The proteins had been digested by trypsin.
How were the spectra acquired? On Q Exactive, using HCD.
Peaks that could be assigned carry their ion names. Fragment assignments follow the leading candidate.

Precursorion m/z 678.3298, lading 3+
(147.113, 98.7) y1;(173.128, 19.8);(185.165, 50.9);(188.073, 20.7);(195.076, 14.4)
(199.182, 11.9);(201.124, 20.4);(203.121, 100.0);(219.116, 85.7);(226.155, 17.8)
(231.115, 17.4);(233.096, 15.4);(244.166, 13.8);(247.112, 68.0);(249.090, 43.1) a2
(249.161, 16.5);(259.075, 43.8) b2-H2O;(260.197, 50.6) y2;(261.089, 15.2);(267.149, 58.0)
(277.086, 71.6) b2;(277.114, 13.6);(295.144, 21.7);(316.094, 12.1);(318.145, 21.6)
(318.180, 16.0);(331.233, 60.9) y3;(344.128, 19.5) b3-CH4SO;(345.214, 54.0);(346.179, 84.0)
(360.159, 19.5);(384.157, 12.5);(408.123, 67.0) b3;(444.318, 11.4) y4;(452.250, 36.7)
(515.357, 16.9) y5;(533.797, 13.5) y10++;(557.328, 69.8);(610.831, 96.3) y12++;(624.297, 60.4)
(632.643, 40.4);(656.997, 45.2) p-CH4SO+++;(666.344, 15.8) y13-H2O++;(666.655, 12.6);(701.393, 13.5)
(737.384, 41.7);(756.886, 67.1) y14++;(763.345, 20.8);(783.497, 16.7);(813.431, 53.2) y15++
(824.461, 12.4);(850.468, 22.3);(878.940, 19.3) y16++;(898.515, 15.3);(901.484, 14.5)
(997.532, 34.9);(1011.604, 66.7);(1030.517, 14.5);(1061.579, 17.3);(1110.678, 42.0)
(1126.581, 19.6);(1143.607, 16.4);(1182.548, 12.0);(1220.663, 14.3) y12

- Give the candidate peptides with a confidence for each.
  M[Oxidation]EMLYEGPHDDALALAIK
Probability: 85%
Other contenders: MEM[Oxidation]LYEGPHDDALALAIK [15%]
Same sequence; the site is what is uncertain.
Probably mixed in: MVEFILGDTGFK [z=2] - b2 231.115, b3 360.159, y4 452.250, y6 624.297, y7 737.384, y8 850.468, y9 997.532, y10 1126.581